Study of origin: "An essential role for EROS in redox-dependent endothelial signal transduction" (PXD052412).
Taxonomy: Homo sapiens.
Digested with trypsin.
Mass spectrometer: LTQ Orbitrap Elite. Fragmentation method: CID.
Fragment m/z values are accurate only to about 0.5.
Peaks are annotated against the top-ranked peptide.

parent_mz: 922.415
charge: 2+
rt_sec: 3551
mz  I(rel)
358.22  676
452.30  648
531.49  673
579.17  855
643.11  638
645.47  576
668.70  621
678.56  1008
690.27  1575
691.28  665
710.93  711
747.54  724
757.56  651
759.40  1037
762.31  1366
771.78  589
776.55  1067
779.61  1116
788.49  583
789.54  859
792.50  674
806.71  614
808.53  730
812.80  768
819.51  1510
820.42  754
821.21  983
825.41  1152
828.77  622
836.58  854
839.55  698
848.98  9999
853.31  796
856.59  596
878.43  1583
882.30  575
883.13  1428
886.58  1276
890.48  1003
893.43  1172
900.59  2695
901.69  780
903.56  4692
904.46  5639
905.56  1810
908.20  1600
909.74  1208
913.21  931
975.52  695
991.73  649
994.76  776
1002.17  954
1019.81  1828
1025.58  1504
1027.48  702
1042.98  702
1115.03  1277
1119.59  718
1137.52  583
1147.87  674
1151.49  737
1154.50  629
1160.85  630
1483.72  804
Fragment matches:
825.41  y7
1025.58  y9 +VT
1154.50  y10 +E
819.51  b7
1483.72  b13
1137.52  y10-NH3
900.59  b8-H2O
820.42  b7 M+1
901.69  b8-H2O M+1
Best candidate: IYEGQVEVTGDEYNVE [leaning]